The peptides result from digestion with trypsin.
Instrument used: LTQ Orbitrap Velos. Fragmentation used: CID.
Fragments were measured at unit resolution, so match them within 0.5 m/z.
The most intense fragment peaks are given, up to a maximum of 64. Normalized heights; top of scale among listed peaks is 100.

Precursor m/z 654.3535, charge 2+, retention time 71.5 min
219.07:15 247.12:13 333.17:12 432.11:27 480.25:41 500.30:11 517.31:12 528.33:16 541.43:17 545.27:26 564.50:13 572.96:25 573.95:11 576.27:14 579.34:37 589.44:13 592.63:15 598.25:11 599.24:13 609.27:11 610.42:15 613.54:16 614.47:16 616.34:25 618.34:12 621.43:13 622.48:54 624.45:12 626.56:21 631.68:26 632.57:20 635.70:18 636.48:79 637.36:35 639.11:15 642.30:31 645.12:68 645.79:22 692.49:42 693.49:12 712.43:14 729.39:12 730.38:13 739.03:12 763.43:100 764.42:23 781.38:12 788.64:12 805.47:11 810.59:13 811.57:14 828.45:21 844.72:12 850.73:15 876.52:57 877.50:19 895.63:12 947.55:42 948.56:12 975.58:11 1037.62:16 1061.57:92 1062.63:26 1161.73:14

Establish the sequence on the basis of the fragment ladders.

With m/z 654.3535 and charge 2+, the precursor has a neutral mass of 1306.692 Da.

From the C-terminus, the y series, with water plus one proton (19.018) as its origin:
y? 480.25: +461.23 = residues not identified by this step
y? 579.34: +99.09 = V
y? 692.49: +113.15 = L/I
y? 763.43: +70.94 = A
y? 876.52: +113.09 = L/I
y? 947.55: +71.03 = A
y? 1061.57: +114.02 = N
From: last y ion; to: whole peptide (MH+); difference: 246.13 = a gap, perhaps D + M, or F + V, or M(+15.99) + V

b series read N-terminus first; origin at a proton (1.007):
b2 247.12: +246.11 = a gap, perhaps D + M, or F + V, or M(+15.99) + V
b4 432.11: +184.99 = a gap, perhaps A + N, or G + K/Q
b5 545.27: +113.16 = L/I
b6 616.34: +71.07 = A
b7 729.39: +113.05 = L/I
b8 828.45: +99.06 = V
b9 975.58: +147.13 = F
b? 1161.73: +186.15 = a gap, perhaps W, or A + D, or E + G, or S + V
MH+ less water exceeds the last b ion by 127.96, corresponding to K/Q

So far the sequence reads <246.11>NALALVF<186.15>(K/Q), with masses in place of the unread parts. Mass does not tell L from I, so L stands for either.

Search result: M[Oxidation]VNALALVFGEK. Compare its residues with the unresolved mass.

- M[Oxidation]V: calculated 246.104, observed 246.11
- GE: calculated 186.064, observed 186.15
Whole peptide: calculated 1306.696 Da, measured 1306.692.

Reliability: 0.99
Peak annotations: 219.07 [a2], 247.12 [b2], 333.17 [y3 or a3], 432.11 [b4], 480.25 [y4], 517.31 [a5], 528.33 [b5-NH3], 545.27 [b5], 579.34 [y5], 598.25 [b6-H2O], 599.24 [b6-NH3], 616.34 [b6], 645.12 [precursor-H2O++], 692.49 [y6], 693.49 [y6 13C], 712.43 [b7-NH3], 729.39 [b7], 763.43 [y7], 764.42 [y7 13C], 828.45 [b8], 876.52 [y8], 877.50 [y8 13C], 947.55 [y9], 948.56 [y9 13C], 975.58 [b9], 1061.57 [y10], 1062.63 [y10 13C], 1161.73 [b11]